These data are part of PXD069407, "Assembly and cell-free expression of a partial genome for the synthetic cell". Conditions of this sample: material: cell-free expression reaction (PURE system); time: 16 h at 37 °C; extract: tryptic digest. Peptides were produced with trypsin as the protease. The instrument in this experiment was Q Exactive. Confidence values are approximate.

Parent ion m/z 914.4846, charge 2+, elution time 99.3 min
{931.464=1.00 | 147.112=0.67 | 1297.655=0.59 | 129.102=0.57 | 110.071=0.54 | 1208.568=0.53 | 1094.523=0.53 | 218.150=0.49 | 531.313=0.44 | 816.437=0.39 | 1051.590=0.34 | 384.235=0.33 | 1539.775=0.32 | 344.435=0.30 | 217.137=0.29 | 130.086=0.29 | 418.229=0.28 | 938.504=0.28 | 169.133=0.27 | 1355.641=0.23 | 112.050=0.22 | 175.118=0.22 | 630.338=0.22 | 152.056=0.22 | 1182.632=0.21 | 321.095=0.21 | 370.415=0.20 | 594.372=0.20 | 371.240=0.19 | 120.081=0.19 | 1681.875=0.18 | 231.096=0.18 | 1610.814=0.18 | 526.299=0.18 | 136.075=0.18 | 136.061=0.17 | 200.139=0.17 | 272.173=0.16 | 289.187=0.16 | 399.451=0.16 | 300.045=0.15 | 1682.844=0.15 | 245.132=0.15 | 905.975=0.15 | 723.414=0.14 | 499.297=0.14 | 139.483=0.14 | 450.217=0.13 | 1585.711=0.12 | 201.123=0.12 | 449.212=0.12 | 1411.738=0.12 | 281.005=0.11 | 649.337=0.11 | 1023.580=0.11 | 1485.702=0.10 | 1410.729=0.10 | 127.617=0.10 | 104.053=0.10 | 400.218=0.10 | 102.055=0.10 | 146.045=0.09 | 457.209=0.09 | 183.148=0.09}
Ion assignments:
m/z 102.055: imm E
m/z 104.053: imm M
m/z 129.102: y1-H2O
m/z 130.086: y1-NH3
m/z 147.112: y1
m/z 200.139: y2-H2O
m/z 201.123: y2-NH3
m/z 218.150: y2
m/z 289.187: y3
m/z 384.235: b3
m/z 400.218: y4-H2O
m/z 418.229: y4
m/z 526.299: b9²⁺
m/z 531.313: y5
m/z 594.372: b5
m/z 649.337: b11²⁺
m/z 723.414: b6
m/z 905.975: p-NH3²⁺
m/z 938.504: b8
m/z 1051.590: b9
m/z 1182.632: b10
m/z 1297.655: b11
m/z 1410.729: b12
m/z 1411.738: b12 13C
m/z 1539.775: b13
m/z 1610.814: b14
Potential peptides:
* RNLPIETNIMDLEAAK	0.99
Formula: C78H134N22O26S; Precursor mass error: -0.8 ppm; Intensity explained: 44%; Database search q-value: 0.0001; Neutral mass: 1826.955 Da; Order not shown by the fragments: R1-L3, P4-I5, T7-N8